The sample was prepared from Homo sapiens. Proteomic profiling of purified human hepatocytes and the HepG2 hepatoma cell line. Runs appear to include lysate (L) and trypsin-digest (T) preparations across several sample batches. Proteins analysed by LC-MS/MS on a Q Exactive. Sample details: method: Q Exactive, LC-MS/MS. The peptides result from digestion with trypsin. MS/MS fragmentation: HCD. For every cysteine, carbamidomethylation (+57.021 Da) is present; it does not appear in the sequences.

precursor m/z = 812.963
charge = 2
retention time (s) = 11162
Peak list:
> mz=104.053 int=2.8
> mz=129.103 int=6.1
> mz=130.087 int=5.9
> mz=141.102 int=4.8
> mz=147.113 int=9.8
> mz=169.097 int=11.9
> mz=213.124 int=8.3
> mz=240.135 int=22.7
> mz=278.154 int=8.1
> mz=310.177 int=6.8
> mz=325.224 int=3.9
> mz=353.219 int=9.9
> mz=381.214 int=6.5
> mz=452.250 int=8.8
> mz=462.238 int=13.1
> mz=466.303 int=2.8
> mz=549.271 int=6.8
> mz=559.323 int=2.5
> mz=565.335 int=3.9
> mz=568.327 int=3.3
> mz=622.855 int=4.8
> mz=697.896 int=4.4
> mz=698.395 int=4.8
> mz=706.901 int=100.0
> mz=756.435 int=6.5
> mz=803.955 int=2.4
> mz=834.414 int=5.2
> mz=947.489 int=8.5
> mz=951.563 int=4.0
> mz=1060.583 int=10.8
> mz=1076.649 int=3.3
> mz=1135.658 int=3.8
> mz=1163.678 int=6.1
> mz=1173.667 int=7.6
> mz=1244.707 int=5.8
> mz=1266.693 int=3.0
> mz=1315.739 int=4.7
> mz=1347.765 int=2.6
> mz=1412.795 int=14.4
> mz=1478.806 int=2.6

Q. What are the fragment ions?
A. 104.05 -> imm. M, 129.10 -> y1-H2O, 130.09 -> y1-NH3, 141.10 -> int(PA-CO), 147.11 -> y1, 169.10 -> int(PA), 213.12 -> b2, 240.14 -> int(PAA), 278.15 -> y2, 310.18 -> b3, 353.22 -> a4, 381.21 -> b4, 452.25 -> b5, 462.24 -> y4, 466.30 -> int(PAALI), 549.27 -> y5, 565.34 -> b6, 622.86 -> y11^2, 697.90 -> y13-H2O^2, 698.40 -> y13-H2O^2 M+1, 706.90 -> y13^2, 756.44 -> y14^2, 803.96 -> parent-H2O^2, 834.41 -> y7, 1060.58 -> y9, 1076.65 -> b10, 1163.68 -> b11, 1173.67 -> y10, 1244.71 -> y11, 1315.74 -> y12, 1347.77 -> b13, 1412.80 -> y13, 1478.81 -> b14

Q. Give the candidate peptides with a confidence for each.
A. (ac)-AVPAALILRESPSMK
How sure: near certain, 99%

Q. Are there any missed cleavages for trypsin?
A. Number missed: 1, directly after R9.

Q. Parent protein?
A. COMM domain-containing protein 10 (COMMD10, Q9Y6G5), residues 2 to 16.